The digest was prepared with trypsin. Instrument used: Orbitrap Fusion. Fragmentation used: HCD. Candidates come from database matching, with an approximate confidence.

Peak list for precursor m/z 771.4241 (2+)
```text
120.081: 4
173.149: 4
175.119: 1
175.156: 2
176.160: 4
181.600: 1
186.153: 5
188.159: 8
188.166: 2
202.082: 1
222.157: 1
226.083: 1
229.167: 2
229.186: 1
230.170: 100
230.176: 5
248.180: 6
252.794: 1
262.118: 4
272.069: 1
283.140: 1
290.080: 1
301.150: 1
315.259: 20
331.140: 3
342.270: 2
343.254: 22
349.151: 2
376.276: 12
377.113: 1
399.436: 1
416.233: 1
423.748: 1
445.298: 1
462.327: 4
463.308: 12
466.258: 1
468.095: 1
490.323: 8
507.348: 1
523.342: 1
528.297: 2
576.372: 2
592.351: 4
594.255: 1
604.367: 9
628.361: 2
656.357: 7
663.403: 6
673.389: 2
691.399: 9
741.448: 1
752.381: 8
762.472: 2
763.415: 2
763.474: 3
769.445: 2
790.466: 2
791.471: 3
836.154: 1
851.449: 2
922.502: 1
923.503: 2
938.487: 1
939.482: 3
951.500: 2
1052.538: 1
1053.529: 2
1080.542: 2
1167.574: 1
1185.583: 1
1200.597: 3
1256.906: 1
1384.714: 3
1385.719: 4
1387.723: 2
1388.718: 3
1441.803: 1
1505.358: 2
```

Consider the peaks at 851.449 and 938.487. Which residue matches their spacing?
The gap is 87.038, which matches serine (S), residue mass 87.032.

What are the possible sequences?
(+229.16)-LFNSVC(+57.02)ESK(+229.16) [99%]

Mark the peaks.
120.08 -> imm F, 230.17 -> intact tag, 283.14 -> int NSV-H2O, 301.15 -> int NSV, 315.26 -> a1, 331.14 -> int FNS-H2O, 343.25 -> b1, 349.15 -> int FNS, 376.28 -> y1, 377.11 -> int C(+57.02)ES, 445.30 -> y2-H2O, 462.33 -> a2, 463.31 -> y2, 490.32 -> b2, 576.37 -> a3, 592.35 -> y3, 604.37 -> b3, 663.40 -> a4, 673.39 -> b4-H2O, 691.40 -> b4, 752.38 -> y4, 762.47 -> a5, 790.47 -> b5, 851.45 -> y5, 938.49 -> y6

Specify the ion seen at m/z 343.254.
The peak at m/z 343.254 is b1: the first residue (L), charge 1+.

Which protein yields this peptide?
N(alpha)-acetyltransferase 15, NatA auxiliary subunit (Naa15, D3ZD89), residues 715 to 723 (not unique: other genes encoding it, 1).

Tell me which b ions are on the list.
b1, b2, b3, b4 and b5.

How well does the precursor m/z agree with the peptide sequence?
Since the calculated m/z is 771.4235, the error works out to +0.7 ppm.